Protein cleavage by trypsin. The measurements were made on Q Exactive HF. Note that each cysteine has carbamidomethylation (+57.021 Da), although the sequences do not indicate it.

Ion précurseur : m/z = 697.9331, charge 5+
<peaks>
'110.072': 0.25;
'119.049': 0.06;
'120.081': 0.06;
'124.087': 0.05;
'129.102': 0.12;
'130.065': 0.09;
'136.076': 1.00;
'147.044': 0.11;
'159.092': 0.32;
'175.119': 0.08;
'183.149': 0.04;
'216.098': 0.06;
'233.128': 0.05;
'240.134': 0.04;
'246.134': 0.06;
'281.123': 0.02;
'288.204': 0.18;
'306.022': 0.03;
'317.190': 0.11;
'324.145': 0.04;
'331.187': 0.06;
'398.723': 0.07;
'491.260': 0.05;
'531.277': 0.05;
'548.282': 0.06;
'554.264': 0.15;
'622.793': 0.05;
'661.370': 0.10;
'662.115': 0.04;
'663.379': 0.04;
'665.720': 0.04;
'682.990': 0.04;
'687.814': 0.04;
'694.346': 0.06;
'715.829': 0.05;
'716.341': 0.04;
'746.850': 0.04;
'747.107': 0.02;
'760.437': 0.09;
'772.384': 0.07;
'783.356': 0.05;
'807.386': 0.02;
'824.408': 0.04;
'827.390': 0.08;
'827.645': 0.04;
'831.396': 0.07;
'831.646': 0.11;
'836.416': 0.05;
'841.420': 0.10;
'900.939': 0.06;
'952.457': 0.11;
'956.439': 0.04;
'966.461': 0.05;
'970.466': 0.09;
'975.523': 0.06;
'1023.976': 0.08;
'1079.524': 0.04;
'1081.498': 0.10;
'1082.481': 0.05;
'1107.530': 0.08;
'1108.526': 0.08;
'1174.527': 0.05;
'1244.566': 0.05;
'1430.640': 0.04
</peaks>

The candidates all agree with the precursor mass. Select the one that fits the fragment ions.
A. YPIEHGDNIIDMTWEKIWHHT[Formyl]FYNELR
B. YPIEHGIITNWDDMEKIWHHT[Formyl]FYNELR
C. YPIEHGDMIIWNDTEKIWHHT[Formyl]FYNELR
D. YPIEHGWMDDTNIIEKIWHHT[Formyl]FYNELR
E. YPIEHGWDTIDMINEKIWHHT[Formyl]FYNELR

B (YPIEHGIITNWDDMEKIWHHT[Formyl]FYNELR). A count of matched b and y ions gives 14 for A, 20 for B, 14 for C, 14 for D and 14 for E.

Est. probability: 90%
Identified fragments: 175.12 is y1, 288.20 is y2, 694.35 is y5, 841.42 is y6, 970.47 is y7, 1107.53 is y8, 554.26 is y8++, 1244.57 is y9, 622.79 is y9++, 1430.64 is y10, 715.83 is y10++, 772.38 is y11++, 836.42 is y12++, 900.94 is y13++, 966.46 is y14++, 1023.98 is y15++, 682.99 is y15+++, 1081.50 is y16++, 1174.53 is y17++, 783.36 is y17+++, 824.41 is y6-NH3, 952.46 is y7-H2O, 233.13 is a2, 216.10 is int(TN), 324.15 is int(WH), 110.07 is imm(H), 120.08 is imm(F), 136.08 is imm(Y), 159.09 is imm(W), 1108.53 is y8 isotope